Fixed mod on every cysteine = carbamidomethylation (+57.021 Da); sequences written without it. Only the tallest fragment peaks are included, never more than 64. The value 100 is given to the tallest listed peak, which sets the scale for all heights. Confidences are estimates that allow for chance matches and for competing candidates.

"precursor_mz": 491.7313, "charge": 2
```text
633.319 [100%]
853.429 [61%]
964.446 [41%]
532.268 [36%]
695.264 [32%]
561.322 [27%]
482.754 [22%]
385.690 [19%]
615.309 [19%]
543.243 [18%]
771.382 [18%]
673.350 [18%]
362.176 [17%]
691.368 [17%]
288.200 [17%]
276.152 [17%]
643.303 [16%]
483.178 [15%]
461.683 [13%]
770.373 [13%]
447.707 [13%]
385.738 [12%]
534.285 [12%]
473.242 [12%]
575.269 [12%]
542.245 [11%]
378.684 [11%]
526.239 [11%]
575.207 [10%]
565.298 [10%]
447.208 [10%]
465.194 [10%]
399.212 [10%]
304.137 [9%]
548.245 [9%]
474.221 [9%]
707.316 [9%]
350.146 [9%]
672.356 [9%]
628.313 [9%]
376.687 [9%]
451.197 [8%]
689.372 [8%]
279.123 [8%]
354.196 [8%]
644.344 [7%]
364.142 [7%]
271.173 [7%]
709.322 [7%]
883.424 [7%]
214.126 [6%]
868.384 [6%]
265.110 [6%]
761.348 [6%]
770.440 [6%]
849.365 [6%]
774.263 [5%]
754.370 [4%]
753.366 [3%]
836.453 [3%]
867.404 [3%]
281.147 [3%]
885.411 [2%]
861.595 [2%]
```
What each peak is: 288.200: y2 +IR | 532.268: y4 +DE | 633.319: y5 +T | 770.373: y6 +H | 385.690: y6++ | 885.411: y7 +D | 350.146: b3 +(+26.02)-ADH | 451.197: b4 +T | 695.264: b6 +DE | 271.173: y2-NH3 | 615.309: y5-H2O | 753.366: y6-NH3 | 376.687: y6-H2O++ | 867.404: y7-H2O | 868.384: y7-NH3
Sequence: (+26.02)-ADHTDEIR, 0.85
Monoisotopic mass: 981.4516 Da
Precursor error: -3.6 ppm
Intensity explained: 32%
Bond coverage: 5 of 7
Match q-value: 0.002
Protein: Carboxylesterase 5A (Ces5a, Q6AW46)
Residues: 452-459
Organism: Mus musculus
Observed mass: 981.448 Da
Order not fixed by the main ion series: D5-E6, I7-R8

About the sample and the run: Biological source: Mus musculus. Sample details: material: sperm from caudal epididymis; time: 8 weeks old; multiplexed genotypes: Tmem232 knockout and wild type. Digestion was done with trypsin. MS/MS acquired on timsTOF Pro. Fragment m/z values are singly charged equivalents where a charge could be assigned, and as recorded otherwise.